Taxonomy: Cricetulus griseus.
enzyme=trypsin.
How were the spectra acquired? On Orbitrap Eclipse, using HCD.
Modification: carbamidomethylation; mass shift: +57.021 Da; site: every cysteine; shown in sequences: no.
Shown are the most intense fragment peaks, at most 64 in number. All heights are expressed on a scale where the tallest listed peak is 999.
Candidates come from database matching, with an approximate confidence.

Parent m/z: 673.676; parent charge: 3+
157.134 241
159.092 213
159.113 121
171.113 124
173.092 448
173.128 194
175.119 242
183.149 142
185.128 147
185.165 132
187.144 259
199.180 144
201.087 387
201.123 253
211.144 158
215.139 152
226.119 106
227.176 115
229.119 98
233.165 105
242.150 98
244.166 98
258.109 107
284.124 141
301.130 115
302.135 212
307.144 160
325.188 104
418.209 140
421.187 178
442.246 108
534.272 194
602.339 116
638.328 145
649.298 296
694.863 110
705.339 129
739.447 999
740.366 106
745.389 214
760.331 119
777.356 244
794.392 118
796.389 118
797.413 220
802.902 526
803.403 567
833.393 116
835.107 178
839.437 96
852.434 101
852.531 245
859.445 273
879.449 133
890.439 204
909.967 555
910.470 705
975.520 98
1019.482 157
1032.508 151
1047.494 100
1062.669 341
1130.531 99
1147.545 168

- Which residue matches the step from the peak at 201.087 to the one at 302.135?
  They sit 101.048 apart, and that matches threonine (T) (residue mass 101.048).

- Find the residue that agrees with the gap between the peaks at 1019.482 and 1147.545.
  Gap of 128.063 observed, consistent with residue mass 128.059 for glutamine (Q).

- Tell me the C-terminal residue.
  K, that is, lysine.

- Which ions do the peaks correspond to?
  307.144 (y2), 421.187 (y3), 534.272 (y4), 649.298 (y5), 777.356 (y6), 890.439 (y7), 1019.482 (y8), 1147.545 (y9), 638.328 (y10++), 694.863 (y11++), 745.389 (y12++), 802.902 (y13++), 859.445 (y14++), 909.967 (y15++), 201.087 (b2), 302.135 (b3), 760.331 (y6-NH3), 794.392 (y13-NH3++), 284.124 (b3-H2O), 173.092 (a2), 803.403 (y13++ 13C), 910.470 (y15++ 13C)

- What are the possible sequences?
  AETIDTLKQELQDINCK
Conf.: almost certain, 99%